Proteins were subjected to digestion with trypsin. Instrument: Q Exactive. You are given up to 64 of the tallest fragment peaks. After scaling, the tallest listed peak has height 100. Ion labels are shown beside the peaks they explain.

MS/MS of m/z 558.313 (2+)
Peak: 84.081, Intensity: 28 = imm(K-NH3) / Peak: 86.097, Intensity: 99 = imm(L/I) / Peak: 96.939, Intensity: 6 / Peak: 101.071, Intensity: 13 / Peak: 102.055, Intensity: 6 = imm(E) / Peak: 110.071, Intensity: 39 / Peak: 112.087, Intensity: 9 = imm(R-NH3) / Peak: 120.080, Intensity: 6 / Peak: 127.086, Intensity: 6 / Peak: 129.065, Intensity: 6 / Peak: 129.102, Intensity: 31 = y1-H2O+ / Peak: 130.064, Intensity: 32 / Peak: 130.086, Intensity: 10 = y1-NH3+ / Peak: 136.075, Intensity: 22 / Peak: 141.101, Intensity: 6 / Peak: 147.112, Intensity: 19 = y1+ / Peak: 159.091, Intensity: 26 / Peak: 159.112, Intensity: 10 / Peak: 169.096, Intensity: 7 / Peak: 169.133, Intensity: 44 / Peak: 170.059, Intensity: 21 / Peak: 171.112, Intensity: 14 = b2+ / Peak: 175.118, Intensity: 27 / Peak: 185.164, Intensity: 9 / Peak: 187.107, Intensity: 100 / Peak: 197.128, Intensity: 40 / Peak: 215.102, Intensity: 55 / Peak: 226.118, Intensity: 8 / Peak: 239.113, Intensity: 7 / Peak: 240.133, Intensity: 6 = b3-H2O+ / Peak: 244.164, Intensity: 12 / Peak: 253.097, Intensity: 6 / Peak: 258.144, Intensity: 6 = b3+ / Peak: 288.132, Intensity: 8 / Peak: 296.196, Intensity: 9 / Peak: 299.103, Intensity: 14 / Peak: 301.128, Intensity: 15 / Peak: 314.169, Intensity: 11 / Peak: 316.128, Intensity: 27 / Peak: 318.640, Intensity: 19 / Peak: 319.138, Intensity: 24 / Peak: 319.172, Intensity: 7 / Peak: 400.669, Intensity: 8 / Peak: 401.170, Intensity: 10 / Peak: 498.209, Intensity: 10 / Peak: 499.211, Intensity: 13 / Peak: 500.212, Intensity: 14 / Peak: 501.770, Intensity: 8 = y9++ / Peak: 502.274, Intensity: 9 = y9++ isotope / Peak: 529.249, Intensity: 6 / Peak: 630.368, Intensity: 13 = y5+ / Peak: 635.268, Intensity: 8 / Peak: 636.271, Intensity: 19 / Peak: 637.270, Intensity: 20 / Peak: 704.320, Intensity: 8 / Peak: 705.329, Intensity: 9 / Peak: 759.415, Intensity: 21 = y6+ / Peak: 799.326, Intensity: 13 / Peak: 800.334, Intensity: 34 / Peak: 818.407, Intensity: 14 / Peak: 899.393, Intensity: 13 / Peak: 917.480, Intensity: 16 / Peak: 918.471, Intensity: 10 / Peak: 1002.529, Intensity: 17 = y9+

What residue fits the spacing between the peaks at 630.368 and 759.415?
Gap of 129.047 observed, consistent with residue mass 129.043 for glutamate (E).

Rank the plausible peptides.
IGSVEVRPMK
Estimated confidence: secure